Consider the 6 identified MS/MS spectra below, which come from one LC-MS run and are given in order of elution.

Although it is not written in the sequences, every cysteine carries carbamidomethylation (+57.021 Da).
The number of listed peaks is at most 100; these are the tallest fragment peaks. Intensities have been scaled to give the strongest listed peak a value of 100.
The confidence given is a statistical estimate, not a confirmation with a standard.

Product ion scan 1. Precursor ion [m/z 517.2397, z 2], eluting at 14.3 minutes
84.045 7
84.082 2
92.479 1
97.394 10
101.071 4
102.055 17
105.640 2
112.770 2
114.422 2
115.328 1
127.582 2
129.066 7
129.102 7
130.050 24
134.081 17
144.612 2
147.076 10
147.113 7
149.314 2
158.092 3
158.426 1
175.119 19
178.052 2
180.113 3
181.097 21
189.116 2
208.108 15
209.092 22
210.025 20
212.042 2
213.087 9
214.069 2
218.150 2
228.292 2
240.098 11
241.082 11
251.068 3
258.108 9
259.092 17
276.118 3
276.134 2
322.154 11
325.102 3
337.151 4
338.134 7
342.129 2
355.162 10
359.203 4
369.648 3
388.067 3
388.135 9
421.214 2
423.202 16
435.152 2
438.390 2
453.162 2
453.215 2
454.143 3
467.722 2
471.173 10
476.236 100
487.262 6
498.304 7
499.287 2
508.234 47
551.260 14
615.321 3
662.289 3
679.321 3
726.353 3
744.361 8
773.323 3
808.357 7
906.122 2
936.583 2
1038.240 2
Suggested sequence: QPEQQTM(ox)R
Chance of being right: 99%
Precursor mass error: -1.0 ppm; Explained intensity: 38%; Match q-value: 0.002; Source protein: Enoyl reductase (ER) domain-containing protein (PLOB_00011468, A0ABN8QZ56); Protein positions: 33-40; Organism: Porites lobata
Assigned peaks:
imm E-18 84.045
a1 101.071
imm E 102.055
y1-17 158.092
y1 175.119
b2-18 208.108
b2-17 209.092
y4^2 276.134
y2 322.154
b3-18 337.151
b3-17 338.134
b3 355.162
y3-64 359.203
y7-64^2 421.214
y3 423.202
y7^2 453.215
y4-64 487.262
precursor-18^2 508.234
y4 551.260
y5-64 615.321
y5-17 662.289
y5 679.321
y6-64 744.361
y6 808.357

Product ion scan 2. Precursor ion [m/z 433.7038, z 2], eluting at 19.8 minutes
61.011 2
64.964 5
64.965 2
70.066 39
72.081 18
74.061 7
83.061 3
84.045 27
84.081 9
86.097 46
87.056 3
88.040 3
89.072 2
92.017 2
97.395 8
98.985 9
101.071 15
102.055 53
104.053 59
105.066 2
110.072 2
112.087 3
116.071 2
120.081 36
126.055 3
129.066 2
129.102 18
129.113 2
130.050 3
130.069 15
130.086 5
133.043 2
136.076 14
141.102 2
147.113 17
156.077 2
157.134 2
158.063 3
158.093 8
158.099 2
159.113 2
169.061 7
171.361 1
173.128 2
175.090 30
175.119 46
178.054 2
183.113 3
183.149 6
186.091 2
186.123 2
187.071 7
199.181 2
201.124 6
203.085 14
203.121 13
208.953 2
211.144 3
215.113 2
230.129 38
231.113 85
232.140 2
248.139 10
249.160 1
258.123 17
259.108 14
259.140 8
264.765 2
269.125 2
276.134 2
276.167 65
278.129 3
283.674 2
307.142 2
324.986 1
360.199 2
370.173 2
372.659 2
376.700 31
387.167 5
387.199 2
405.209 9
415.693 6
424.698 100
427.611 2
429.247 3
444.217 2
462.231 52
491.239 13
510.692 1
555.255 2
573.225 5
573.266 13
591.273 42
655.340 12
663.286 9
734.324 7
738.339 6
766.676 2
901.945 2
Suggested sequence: QFEGETR
Chance of being right: 99%
Precursor mass error: +0.1 ppm; Explained intensity: 46%; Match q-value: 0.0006; Source protein: phosphoglycerate mutase (2,3-diphosphoglycerate-independent) (PLOB_00025406, A0ABN8NUB7); Protein positions: 353-359; Organism: Porites lobata
Assigned peaks:
imm T 74.061
imm E-18 84.045
a1 101.071
imm E 102.055
imm R-17 112.087
imm F 120.081
imm R 129.113
y1-17 158.093
y1 175.119
a2 248.139
b2-18 258.123
b2-17 259.108
y2-17 259.140
b2 276.134
y2 276.167
b3-18 387.167
y3-18 387.199
y3 405.209
precursor-18^2 424.698
y4-18 444.217
y4 462.231
b5-18 573.225
y5-18 573.266
y5 591.273
y6 738.339

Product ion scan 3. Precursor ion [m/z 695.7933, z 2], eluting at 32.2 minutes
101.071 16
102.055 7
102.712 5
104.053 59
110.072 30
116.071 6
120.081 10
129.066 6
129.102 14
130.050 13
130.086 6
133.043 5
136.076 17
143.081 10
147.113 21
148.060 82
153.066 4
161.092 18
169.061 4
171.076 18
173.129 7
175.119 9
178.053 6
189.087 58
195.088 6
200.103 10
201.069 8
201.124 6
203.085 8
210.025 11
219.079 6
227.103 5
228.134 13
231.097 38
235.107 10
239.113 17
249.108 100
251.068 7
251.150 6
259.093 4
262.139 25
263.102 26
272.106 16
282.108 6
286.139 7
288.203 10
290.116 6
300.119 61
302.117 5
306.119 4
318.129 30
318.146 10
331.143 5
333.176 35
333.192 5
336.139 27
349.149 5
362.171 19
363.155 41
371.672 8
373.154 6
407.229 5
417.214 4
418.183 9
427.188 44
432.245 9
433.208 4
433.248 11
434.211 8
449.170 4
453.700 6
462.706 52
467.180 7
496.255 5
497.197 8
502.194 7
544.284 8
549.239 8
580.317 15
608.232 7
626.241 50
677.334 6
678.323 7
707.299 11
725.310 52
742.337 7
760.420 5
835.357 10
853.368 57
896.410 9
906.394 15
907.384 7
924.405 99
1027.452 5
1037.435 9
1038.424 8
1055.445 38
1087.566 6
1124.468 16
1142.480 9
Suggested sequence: HTEEEVQAMSTE
Chance of being right: 99%
Precursor mass error: +0.2 ppm; Explained intensity: 69%; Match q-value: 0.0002; Source protein: KOW domain-containing protein (PLOB_00025520, A0ABN8NR01); Protein positions: 181-192; Organism: Porites lobata
Assigned peaks:
imm Q 101.071
imm E 102.055
imm M 104.053
imm H 110.072
y1-18 130.050
y1 148.060
internal-ST-28 161.092
internal-ST-18 171.076
internal-ST 189.087
internal-QA 200.103
internal-MS-18 201.069
internal-AM 203.085
internal-MS 219.079
internal-VQ 228.134
y2-18 231.097
b2 239.113
y2 249.108
internal-EE 259.093
internal-AMS-18 272.106
internal-AMS 290.116
y3-18 318.129
internal-QAM 331.143
y3 336.139
b6^2 363.155
b7-18^2 418.183
b7^2 427.188
y4-18 449.170
b8-18^2 453.700
b8^2 462.706
y4 467.180
b4 497.197
b5-18 608.232
b5 626.241
b6-18 707.299
b6 725.310
b7-18 835.357
b7 853.368
a8 896.410
b8-18 906.394
b8-17 907.384
b8 924.405
a9 1027.452
b9-18 1037.435
b9-17 1038.424
b9 1055.445
b10-18 1124.468
b10 1142.480

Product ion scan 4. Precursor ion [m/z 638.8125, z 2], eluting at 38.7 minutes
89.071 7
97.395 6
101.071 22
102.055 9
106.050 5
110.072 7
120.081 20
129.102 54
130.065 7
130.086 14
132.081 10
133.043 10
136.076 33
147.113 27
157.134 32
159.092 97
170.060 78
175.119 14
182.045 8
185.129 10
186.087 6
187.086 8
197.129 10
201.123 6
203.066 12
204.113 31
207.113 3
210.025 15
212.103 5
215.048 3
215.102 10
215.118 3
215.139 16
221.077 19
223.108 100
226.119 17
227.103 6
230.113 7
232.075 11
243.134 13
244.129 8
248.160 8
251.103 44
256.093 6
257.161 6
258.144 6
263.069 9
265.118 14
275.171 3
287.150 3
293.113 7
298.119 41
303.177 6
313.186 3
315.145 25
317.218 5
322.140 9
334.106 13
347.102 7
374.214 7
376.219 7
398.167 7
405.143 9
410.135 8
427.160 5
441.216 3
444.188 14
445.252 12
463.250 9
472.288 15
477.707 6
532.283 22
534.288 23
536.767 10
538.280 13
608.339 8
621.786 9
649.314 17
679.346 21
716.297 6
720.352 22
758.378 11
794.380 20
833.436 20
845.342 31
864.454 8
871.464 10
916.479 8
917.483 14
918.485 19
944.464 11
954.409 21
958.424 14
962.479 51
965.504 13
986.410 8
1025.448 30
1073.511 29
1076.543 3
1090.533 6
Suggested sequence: WQELADASTQK
Chance of being right: 99%
Precursor mass error: +0.7 ppm; Explained intensity: 34%; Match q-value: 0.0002; Source protein: Calponin-homology (CH) domain-containing protein (PLOB_00033707, A0ABN8P0T3); Protein positions: 1404-1414; Organism: Porites lobata
Assigned peaks:
imm Q 101.071
imm E 102.055
y1-18 129.102
y1-17 130.086
y1 147.113
imm W 159.092
y2-18 257.161
y2-17 258.144
y2 275.171
a2 287.150
b2-17 298.119
b2 315.145
y3 376.219
b3-17 427.160
b3 444.188
y4 463.250
y5 534.288
y10-18^2 536.767
y6 649.314
y7 720.352
y8 833.436
y9-18 944.464
y9 962.479
y10-17 1073.511
y10 1090.533

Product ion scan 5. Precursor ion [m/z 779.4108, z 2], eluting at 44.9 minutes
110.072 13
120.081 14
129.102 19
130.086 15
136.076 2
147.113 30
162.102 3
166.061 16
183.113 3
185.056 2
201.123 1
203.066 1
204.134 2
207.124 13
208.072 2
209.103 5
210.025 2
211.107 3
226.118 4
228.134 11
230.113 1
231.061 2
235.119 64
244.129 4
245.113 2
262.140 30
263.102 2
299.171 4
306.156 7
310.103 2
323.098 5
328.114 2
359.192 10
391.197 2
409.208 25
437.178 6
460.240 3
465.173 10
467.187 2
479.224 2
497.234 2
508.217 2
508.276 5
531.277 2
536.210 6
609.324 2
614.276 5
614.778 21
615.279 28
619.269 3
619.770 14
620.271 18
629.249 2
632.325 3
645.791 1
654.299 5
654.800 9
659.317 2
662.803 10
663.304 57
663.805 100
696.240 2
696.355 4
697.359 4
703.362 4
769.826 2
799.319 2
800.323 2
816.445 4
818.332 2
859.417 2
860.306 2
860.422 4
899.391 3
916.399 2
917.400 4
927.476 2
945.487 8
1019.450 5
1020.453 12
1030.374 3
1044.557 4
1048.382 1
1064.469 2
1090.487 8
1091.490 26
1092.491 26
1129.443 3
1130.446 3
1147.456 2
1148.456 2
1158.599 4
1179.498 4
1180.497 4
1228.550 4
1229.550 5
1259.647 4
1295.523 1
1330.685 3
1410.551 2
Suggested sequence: LNATNVELATATPDK
Chance of being right: 99%
Precursor mass error: +1.6 ppm; Explained intensity: 20%; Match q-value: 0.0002; Source protein: Proteasome subunit alpha type (PLOB_00040201, A0ABN8PDK6); Protein positions: 210-224; Organism: Porites lobata
Assigned peaks:
y1-18 129.102
y1-17 130.086
y1 147.113
b2-17 211.107
b2 228.134
y2-18 244.129
y2-17 245.113
y2 262.140
b3 299.171
y3 359.192
y4 460.240
b5-17 497.234
y5 531.277
y6 632.325
y7 703.362
y8 816.445
y9-18 927.476
y9 945.487
y10 1044.557
y11 1158.599
y12 1259.647
y13 1330.685
Another precursor seems to contribute: DDPHACYSTVFDK (2+), giving b2 231.061, b3 328.114, y3 409.208, b4 465.173, y4 508.276, b5 536.210, y5 609.324, b6 696.240, y6 696.355, y7 859.417, y8 1019.450, y9 1090.487

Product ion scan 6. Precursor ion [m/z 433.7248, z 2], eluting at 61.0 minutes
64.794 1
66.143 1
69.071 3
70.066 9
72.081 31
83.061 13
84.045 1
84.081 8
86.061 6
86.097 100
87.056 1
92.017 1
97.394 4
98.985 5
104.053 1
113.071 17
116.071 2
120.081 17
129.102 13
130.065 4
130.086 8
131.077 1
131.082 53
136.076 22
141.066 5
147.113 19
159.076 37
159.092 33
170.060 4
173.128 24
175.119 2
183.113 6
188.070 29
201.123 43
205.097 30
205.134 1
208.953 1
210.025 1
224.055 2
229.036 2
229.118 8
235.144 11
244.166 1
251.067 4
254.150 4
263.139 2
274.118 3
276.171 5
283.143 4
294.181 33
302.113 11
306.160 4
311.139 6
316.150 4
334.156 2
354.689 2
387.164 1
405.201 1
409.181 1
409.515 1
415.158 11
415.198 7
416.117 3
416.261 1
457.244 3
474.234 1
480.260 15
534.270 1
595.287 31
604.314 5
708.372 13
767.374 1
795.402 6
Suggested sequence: ASIDWFK
Chance of being right: 99%
Precursor mass error: +1.9 ppm; Explained intensity: 67%; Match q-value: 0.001; Source protein: inorganic diphosphatase (PLOB_00001325, A0ABN8Q2F2); Protein positions: 228-234; Organism: Porites lobata
Assigned peaks:
imm K-17 84.081
imm L/I 86.097
imm F 120.081
y1-18 129.102
y1-17 130.086
a2 131.082
b2-18 141.066
y1 147.113
b2 159.076
imm W 159.092
internal-SI-28 173.128
internal-SI-18 183.113
internal-SI 201.123
internal-ID 229.118
a3 244.166
b3-18 254.150
internal-DW-28 274.118
y2-18 276.171
y2 294.181
internal-DW 302.113
internal-WF-28 306.160
internal-SID 316.150
internal-WF 334.156
y5^2 354.689
internal-IDW 415.198
y3 480.260
y4 595.287
y5 708.372
y6 795.402

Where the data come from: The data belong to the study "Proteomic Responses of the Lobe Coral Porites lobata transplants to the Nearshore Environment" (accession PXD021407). The sample material stems from Porites lobata. Reciprocal transplant experiment with lobe coral colonies from a polluted nearshore site and a less polluted offshore site, testing whether the populations are locally adapted. Fragments of three colonies per population were back- or cross-transplanted for 30 days (4 origin-by-site treatments) and the coral host proteome was compared. Coral host S9 fraction in 6 M urea, centrifuged to remove zooxanthellae; reduced, alkylated, trypsin-digested; nanoLC C18 (5-35% acetonitrile, 90 min) on Q Exactive, top-20 DDA, triplicate injections, QC every 5th injection. Conditions of this sample: material: coral fragment; extract: host S9 post-mitochondrial protein fraction, tryptic digest. Proteolysis: trypsin. The instrument was Q Exactive, and the fragmentation method was HCD.